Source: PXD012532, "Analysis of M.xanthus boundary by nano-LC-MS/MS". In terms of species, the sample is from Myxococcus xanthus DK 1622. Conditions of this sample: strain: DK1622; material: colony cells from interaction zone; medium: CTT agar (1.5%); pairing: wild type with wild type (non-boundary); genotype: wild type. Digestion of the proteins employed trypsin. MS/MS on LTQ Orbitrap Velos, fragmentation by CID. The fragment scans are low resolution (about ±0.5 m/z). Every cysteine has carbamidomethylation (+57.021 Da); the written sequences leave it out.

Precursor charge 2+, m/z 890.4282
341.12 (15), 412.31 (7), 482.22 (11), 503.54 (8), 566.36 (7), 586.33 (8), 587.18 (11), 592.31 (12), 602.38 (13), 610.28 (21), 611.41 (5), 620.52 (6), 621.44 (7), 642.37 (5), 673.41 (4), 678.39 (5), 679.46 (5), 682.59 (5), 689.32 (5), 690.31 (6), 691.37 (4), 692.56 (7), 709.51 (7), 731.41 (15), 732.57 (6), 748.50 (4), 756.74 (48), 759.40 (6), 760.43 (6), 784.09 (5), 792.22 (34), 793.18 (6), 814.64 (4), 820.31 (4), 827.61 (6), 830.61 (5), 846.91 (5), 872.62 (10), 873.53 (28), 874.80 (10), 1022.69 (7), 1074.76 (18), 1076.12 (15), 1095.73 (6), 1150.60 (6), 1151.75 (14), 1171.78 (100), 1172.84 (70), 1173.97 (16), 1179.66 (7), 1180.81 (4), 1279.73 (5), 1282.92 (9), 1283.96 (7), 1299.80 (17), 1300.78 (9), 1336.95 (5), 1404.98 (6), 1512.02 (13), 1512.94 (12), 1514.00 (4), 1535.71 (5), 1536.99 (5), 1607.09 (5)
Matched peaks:
* 587.18 = y6
* 602.38 = a7
* 731.41 = a8
* 1150.60 = y11
Proposed sequence: DLSGASVEDFATQAAAAR (confidence 90%)
PTMs: none | Molecular formula: C74H118N22O29 | Error: -0.9 ppm | Intensity explained: 6% | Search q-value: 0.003 | Protein: 6-phosphofructokinase (pfkB, Q1D9T1) | Position in protein: 193-210 | Taxon: Myxococcus xanthus | Order not fixed by the main ion series: D1-V7, E8-T12, Q13-R18